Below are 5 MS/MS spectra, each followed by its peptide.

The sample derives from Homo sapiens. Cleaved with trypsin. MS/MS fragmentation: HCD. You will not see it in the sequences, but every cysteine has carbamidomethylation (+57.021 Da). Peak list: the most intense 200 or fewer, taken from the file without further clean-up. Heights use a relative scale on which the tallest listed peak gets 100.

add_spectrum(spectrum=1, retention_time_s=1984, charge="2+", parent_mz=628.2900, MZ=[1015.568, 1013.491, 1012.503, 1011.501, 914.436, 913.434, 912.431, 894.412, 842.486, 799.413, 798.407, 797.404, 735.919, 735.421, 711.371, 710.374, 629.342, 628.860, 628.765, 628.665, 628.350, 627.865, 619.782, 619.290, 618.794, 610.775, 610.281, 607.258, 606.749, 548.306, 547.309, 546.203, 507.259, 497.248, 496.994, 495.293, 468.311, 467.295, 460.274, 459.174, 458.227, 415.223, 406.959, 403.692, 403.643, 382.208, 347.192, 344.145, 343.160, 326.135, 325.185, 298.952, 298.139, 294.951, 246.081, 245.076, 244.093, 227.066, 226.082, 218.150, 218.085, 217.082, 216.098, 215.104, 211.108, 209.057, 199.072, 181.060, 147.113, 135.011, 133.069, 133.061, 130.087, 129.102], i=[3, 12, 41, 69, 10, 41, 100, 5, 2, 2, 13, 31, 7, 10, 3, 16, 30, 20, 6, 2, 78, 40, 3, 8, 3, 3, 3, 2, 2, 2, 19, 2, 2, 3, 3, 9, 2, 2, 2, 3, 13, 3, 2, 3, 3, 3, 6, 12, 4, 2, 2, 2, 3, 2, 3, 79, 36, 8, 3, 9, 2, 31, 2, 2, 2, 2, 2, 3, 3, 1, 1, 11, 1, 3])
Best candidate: DQ(deam)VDSYSLEAK
P(correct): 98%
Modifications: deamidation on Q2 | Elemental formula: C53H82N12O23 | Protein's organism: Homo sapiens | Neutral mass: 1254.565 Da
Explained peaks: y1+ at 147.113, y2+ at 218.150, y3+ at 347.192, y4+ at 460.274, y5+ at 547.309, y6+ at 710.374, y7+ at 797.404, y8+ at 912.431, y9+ at 1011.501, b2+ at 245.076, b3+ at 344.145, b4+ at 459.174, b5+ at 546.203, y1-H2O+ at 129.102, y1-NH3+ at 130.087, y8-H2O+ at 894.412, y9-H2O++ at 497.248, b2-H2O+ at 227.066, b3-H2O+ at 326.135, a2+ at 217.082, prec-H2O++ at 619.290, prec-NH3++ at 619.782, VD internal at 215.104, a2+ 13C at 218.085, b2+ 13C at 246.081, y6+ 13C at 711.371, y7+ 13C at 798.407, y7+ 13C2 at 799.413, y8+ 13C at 913.434, y8+ 13C2 at 914.436, y9+ 13C at 1012.503

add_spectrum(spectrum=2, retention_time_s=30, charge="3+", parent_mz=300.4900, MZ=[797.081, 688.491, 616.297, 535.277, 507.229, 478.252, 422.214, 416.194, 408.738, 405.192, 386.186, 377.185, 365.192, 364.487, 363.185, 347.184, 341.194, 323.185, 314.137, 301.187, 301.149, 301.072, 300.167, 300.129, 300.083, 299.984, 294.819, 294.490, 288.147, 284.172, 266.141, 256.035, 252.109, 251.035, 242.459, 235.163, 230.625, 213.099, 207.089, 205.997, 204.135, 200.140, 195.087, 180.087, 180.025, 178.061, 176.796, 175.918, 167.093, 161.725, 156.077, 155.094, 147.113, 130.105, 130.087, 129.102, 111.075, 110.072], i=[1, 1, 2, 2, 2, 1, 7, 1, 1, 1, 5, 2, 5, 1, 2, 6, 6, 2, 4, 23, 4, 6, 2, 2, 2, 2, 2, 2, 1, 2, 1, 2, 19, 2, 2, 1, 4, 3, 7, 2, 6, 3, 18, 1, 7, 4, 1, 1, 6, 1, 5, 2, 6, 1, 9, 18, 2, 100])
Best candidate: HNLGHGHK
P(correct): 99%
Modifications: none | Elemental formula: C38H58N16O10 | Protein's organism: Homo sapiens | Neutral mass: 898.448 Da
Explained peaks: y1+ at 147.113, y2+ at 284.172, y3+ at 341.194, y4+ at 478.252, y5+ at 535.277, b2+ at 252.109, b3+ at 365.192, b4+ at 422.214, b6+ at 616.297, b7++ at 377.185, y1-H2O+ at 129.102, y1-NH3+ at 130.087, y3-H2O+ at 323.185, b3-H2O+ at 347.184, b4-NH3+ at 405.192, prec-H2O+++ at 294.490, prec-NH3+++ at 294.819, GH-CO internal at 167.093, GH internal at 195.087, H immonium at 110.072, H immonium 13C at 111.075, y1-H2O+ 13C at 130.105

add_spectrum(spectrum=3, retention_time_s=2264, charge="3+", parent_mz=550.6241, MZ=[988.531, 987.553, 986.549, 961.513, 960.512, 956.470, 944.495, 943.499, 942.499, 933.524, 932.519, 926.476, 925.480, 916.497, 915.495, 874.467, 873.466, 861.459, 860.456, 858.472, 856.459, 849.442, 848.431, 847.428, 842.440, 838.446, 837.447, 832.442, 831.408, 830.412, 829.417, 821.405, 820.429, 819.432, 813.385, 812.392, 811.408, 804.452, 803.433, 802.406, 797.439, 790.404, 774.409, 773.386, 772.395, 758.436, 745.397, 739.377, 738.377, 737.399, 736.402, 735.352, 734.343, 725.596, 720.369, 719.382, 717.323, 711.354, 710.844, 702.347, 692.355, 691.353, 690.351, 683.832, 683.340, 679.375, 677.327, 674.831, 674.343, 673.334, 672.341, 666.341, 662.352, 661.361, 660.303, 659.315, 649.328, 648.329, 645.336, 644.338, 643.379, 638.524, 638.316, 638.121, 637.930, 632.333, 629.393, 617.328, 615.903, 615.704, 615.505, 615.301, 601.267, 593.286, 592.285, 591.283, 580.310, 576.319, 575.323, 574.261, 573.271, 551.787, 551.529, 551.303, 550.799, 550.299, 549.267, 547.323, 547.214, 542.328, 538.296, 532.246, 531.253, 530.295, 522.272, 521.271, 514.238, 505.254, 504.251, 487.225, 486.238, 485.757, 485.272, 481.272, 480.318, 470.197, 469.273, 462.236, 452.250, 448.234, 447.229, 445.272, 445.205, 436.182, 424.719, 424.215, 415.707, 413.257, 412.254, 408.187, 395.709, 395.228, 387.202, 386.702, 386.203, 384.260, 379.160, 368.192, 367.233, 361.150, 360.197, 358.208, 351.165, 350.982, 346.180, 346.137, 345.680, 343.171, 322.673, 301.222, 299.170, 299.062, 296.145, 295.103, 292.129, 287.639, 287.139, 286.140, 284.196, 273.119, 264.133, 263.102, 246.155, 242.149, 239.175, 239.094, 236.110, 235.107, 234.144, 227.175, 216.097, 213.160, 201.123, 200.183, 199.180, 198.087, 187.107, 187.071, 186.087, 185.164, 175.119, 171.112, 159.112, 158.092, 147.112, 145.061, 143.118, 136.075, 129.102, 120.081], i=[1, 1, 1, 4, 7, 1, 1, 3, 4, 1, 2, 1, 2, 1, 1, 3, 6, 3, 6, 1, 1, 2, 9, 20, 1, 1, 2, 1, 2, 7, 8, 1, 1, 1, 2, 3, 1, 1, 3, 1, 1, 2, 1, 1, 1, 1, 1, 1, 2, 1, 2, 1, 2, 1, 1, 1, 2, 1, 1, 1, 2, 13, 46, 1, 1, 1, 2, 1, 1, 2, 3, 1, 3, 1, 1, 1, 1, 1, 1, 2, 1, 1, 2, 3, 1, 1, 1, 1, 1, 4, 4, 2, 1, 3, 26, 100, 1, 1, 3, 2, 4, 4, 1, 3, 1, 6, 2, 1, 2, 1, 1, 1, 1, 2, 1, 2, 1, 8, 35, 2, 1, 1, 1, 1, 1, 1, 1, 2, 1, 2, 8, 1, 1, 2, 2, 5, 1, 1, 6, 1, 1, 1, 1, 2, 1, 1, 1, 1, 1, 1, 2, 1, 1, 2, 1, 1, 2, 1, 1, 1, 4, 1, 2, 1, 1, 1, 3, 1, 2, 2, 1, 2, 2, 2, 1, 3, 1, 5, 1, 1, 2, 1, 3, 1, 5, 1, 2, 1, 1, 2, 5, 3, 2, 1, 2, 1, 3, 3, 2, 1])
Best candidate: LGLQYSQGLVSGSNAR
P(correct): 99%
Modifications: none | Elemental formula: C70H116N22O24 | Protein's organism: Homo sapiens | Neutral mass: 1648.850 Da
Explained peaks: y1+ at 175.119, y2+ at 246.155, y3+ at 360.197, y4+ at 447.229, y5+ at 504.251, y6+ at 591.283, y6++ at 296.145, y7+ at 690.351, y7++ at 345.680, y8+ at 803.433, y9+ at 860.456, y13++ at 683.832, b2+ at 171.112, b3+ at 284.196, b4+ at 412.254, b5+ at 575.323, b6+ at 662.352, b7+ at 790.404, b8+ at 847.428, b9+ at 960.512, y1-NH3+ at 158.092, y3-NH3+ at 343.171, y5-H2O+ at 486.238, y5-NH3+ at 487.225, y6-H2O+ at 573.271, y6-NH3+ at 574.261, y6-H2O++ at 287.139, y7-H2O+ at 672.341, y9-H2O+ at 842.440, y10-H2O++ at 485.757, y13-H2O++ at 674.831, b4-NH3+ at 395.228, b6-H2O+ at 644.338, b7-H2O+ at 772.395, b7-NH3+ at 773.386, b8-H2O+ at 829.417, b9-H2O+ at 942.499, a2+ at 143.118, a4+ at 384.260, a5+ at 547.323, a8+ at 819.432, a9+ at 932.519, SG internal at 145.061, VS-CO internal at 159.112, LV-CO internal at 185.164, QG internal at 186.087, VS internal at 187.107, SQ-H2O internal at 198.087, LV internal at 213.160, SQ internal at 216.097, LQ internal at 242.149, QY-CO internal at 264.133, SQG internal at 273.119, QY internal at 292.129, GLQ internal at 299.170, SGSN internal at 346.137, QYS-H2O internal at 361.150, QYS internal at 379.160, SQGL internal at 386.203, YSQG internal at 436.182, GLQY internal at 462.236, Y immonium at 136.075, y6-H2O++ 13C at 287.639, y7++ 13C at 346.180, b4+ 13C at 413.257, y4+ 13C at 448.234, y5+ 13C at 505.254, y6+ 13C at 592.285, y6+ 13C2 at 593.286, b6-H2O+ 13C at 645.336, y7+ 13C at 691.353, y7+ 13C2 at 692.355, a8+ 13C at 820.429, b8+ 13C at 848.431, b8+ 13C2 at 849.442, y9+ 13C at 861.459, a9+ 13C at 933.524, b9-H2O+ 13C at 943.499, b9-H2O+ 13C2 at 944.495, b9+ 13C at 961.513

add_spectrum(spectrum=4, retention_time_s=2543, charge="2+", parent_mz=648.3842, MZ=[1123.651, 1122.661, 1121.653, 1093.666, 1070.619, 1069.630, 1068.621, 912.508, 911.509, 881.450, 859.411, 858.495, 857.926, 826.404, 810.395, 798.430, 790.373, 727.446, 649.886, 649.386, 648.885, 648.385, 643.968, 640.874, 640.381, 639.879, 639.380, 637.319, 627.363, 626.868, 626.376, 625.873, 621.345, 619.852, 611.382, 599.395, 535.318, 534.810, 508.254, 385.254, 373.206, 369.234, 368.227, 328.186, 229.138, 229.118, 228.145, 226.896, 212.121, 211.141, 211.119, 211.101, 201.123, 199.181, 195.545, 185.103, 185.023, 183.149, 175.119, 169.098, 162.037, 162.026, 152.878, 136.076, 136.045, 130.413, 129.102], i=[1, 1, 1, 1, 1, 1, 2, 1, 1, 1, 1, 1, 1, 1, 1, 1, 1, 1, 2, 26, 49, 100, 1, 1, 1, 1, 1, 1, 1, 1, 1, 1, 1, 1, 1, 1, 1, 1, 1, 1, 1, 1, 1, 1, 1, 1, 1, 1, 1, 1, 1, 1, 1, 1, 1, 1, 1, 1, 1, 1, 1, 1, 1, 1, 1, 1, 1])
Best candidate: ARPLMQTLPLR
P(correct): 99%
Modifications: none | Elemental formula: C57H102N18O14S | Protein's organism: Homo sapiens | Neutral mass: 1294.754 Da
Explained peaks: y1+ at 175.119, y3+ at 385.254, y5+ at 599.395, y6+ at 727.446, y7+ at 858.495, y9+ at 1068.621, y9++ at 534.810, b2+ at 228.145, b7+ at 798.430, b8+ at 911.509, b10+ at 1121.653, y3-NH3+ at 368.227, b2-NH3+ at 211.119, prec-H2O++ at 639.380, prec-NH3++ at 639.879, prec++ at 648.385, b2-NH3+ 13C at 212.121, y3-NH3+ 13C at 369.234, prec-NH3++ 13C at 640.381, prec++ 13C at 648.885, prec++ 13C2 at 649.386, prec++ 13C3 at 649.886, b8+ 13C at 912.508, y9+ 13C at 1069.630, b10+ 13C at 1122.661

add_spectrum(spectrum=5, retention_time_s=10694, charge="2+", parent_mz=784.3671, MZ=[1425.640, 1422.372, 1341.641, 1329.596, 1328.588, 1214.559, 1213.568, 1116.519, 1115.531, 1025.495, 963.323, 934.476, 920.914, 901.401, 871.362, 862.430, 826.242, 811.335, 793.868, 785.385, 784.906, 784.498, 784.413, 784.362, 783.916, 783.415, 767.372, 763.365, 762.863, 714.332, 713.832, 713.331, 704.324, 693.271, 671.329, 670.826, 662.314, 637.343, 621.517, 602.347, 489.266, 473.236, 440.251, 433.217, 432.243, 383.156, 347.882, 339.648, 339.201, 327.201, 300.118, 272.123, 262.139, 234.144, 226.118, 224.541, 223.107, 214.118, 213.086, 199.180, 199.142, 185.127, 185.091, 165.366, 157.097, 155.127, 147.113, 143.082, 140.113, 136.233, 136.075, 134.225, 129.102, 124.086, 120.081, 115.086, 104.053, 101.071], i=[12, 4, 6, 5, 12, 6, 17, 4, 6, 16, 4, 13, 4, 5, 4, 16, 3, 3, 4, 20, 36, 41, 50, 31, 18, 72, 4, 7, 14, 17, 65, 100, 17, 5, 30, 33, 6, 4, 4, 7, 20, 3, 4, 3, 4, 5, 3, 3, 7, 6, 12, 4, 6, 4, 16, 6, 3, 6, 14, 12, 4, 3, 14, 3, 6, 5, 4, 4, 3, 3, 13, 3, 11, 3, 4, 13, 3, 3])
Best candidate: (carb)-VPDSTYEMIGGLDK
P(correct): 99%
Modifications: carbamylation on the N-terminus | Elemental formula: C67H106N16O25S | Protein's organism: Homo sapiens | Neutral mass: 1566.720 Da
Explained peaks: y1+ at 147.113, y2+ at 262.139, y4+ at 432.243, y5+ at 489.266, y6+ at 602.347, y8+ at 862.430, y9+ at 1025.495, y11+ at 1213.568, y12+ at 1328.588, y13+ at 1425.640, y13++ at 713.331, b1+ at 143.082, y1-H2O+ at 129.102, y13-H2O++ at 704.324, a1+ at 115.086, prec++ at 784.362, PD-CO internal at 185.091, PD internal at 213.086, PDS internal at 300.118, PDSTYE internal at 693.271, M immonium at 104.053, Y immonium at 136.075, y13++ 13C at 713.832, y13++ 13C2 at 714.332, y12+ 13C at 1329.596